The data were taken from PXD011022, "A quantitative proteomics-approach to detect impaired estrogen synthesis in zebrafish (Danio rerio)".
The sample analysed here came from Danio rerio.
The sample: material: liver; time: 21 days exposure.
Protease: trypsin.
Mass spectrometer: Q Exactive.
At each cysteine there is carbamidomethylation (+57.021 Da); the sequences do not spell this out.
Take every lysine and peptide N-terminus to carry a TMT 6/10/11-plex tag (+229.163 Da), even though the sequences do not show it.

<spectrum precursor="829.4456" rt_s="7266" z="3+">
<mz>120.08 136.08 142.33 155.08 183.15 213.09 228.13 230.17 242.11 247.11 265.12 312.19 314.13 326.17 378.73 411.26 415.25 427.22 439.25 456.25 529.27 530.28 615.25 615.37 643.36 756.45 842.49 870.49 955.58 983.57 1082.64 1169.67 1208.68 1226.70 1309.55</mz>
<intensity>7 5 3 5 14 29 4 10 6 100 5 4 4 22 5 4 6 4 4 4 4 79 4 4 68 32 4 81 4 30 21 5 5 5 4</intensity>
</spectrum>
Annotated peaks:
- 247.11: y2 +PM
- 415.25: b2 +NA
- 530.28: b3 +D
- 643.36: b4 +I
- 756.45: b5 +I
- 870.49: b6 +N
- 983.57: b7 +I
- 1082.64: b8 +V
- 1169.67: b9 +S
- 1226.70: b10 +G
- 1208.68: b10-18
- 615.37: a4
- 842.49: a6
- 955.58: a7
- 155.08: int GP
- 213.09: int PD
- 228.13: int IN
- 242.11: int SGP
- 265.12: int TY
- 312.19: int PIT
- 314.13: int TPD
- 326.17: int PDL
- 427.22: int TPDL
- 439.25: int PDLL
- 456.25: int DIIN
- 136.08: immonium Y
- 230.17: tag ion
Possible identities:
1) NADIINIVSGPITYTPDLLPM, probability 99%
PTMs: only the fixed ones
Elemental formula: C110[13C]4H185N24[15N]O34S
Monoisotopic mass: 2485.3341 Da
Cleavages seen: 10 of 20
Organism: Danio rerio
Observed mass: 2485.315 Da
Residues the ladder does not order: N1-A2, P11-L19, P20-M21